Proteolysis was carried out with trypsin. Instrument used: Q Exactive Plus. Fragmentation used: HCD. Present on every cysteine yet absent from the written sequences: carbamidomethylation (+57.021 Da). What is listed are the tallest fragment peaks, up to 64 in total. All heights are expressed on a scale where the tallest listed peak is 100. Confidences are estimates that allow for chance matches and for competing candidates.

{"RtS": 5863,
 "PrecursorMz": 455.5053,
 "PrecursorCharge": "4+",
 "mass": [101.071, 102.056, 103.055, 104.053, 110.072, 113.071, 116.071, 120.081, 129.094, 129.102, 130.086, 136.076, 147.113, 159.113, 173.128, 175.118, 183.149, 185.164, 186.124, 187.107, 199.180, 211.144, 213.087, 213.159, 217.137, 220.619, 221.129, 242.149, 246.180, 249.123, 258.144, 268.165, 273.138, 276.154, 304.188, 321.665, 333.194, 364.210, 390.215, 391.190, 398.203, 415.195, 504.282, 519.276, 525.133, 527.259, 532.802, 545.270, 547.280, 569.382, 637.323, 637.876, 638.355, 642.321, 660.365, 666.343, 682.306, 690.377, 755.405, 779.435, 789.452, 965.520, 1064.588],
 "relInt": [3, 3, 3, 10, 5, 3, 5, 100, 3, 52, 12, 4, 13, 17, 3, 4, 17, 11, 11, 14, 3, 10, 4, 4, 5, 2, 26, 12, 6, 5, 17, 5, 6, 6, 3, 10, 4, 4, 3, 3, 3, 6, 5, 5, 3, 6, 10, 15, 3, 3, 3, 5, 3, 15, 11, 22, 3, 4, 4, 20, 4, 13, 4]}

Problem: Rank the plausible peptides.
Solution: FGKPDPIVSVIFKDEK, 99%

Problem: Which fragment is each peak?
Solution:
ion	m/z
y1	147.11
y2	276.15
y4	519.28
y5	666.34
y6	779.44
y6(2+)	390.22
y8	965.52
y9	1064.59
y9(2+)	532.80
y11(2+)	637.88
b3	333.19
b5	545.27
b5(2+)	273.14
b6	642.32
b6(2+)	321.67
b7	755.41
y1-H2O	129.10
y1-NH3	130.09
y2-H2O	258.14
b5-H2O	527.26
int VS-CO	159.11
int PI-CO	183.15
int IV-CO	185.16
int GK	186.12
int VS	187.11
int PI	211.14
int PD	213.09
int IV	213.16
int GKPD	398.20
int IFKD	504.28
immonium E	102.06
immonium F	120.08